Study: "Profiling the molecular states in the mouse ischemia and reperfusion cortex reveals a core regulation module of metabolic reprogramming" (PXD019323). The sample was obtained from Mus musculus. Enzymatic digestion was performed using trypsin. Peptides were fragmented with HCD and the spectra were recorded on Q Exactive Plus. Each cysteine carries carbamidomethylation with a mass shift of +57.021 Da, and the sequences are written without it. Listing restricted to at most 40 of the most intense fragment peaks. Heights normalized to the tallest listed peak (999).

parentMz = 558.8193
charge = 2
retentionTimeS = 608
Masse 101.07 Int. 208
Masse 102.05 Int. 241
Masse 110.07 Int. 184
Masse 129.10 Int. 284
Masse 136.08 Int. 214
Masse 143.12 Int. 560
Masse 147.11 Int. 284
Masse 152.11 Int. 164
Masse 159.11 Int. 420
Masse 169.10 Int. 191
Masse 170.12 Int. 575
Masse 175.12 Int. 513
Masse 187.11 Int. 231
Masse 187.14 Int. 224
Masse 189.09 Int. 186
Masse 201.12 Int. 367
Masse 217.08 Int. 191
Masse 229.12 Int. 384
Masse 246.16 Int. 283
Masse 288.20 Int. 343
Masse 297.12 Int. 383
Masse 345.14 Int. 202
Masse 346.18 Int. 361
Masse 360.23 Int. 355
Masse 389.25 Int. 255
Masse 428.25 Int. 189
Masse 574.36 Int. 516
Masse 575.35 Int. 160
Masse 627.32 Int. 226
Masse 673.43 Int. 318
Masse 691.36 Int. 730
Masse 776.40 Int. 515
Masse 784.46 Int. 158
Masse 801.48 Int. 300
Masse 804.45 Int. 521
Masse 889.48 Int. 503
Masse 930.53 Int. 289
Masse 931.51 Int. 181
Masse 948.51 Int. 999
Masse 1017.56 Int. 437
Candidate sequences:
- VSEQVK[hydroxyisobutyryl]NVK | 90%
Modifications: hydroxyisobutyrylation on K6
Elemental formula: C48H85N13O17
Calculated monoisotopic mass: 1115.6186 Da
Intensity explained: 34%
Cleavages seen: 7 of 8
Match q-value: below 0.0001
Protein: Peptidyl-prolyl cis-trans isomerase FKBP3 (Fkbp3, Q62446)
Peak assignments:
  101.07 imm Q
  102.05 imm E
  129.10 y1-H2O+
  147.11 y1+
  159.11 a2+
  169.10 b2-H2O+
  187.11 b2+
  345.14 int. SEQ
  360.23 y3+
  428.25 int. VK[hydroxyisobutyryl]N
  574.36 y4+
  673.43 y5+
  784.46 y6-NH3+
  801.48 y6+
  930.53 y7+
  1017.56 y8+